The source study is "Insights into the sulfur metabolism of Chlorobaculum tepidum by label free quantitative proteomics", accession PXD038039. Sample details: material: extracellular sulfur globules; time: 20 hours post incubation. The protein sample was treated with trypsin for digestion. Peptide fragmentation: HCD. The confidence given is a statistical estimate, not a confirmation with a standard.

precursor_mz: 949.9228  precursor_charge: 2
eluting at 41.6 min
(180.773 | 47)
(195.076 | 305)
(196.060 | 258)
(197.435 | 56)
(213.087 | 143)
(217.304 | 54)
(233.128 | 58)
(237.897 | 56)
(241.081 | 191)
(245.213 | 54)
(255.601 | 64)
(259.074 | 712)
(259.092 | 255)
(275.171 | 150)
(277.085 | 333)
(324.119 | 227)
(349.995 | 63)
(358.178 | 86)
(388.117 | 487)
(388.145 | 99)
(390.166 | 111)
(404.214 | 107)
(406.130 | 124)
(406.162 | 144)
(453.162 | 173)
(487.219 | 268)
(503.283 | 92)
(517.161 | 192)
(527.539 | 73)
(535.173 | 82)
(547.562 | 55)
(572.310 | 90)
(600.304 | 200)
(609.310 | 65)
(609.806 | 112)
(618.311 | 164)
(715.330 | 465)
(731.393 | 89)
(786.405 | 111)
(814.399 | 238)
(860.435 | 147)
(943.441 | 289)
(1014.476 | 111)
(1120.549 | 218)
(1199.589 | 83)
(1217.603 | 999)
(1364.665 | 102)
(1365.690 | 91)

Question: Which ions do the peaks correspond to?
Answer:
275.171  y3
404.214  y4
503.283  y5
618.311  y6
731.393  y7
860.435  y8
1120.549  y10
1217.603  y11
609.310  y11^2+
1364.665  y12
277.085  b2
406.130  b3
535.173  b4
600.304  y6-H2O
1199.589  y11-H2O
213.087  b2-CH4SO
259.074  b2-H2O
388.117  b3-H2O
517.161  b4-H2O
241.081  internal-EE-H2O
259.092  internal-EE
358.178  internal-PPY
390.166  internal-PYE
406.162  internal-EEF
487.219  internal-PPYE
715.330  internal-PPYELD

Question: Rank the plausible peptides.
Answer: EM[Oxidation]EEFPPYELDVEAGK - confident, 99%

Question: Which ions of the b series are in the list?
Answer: b2, b3 and b4.

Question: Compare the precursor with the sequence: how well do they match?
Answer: The deviation from the calculated m/z of 949.9219 is +1.0 ppm.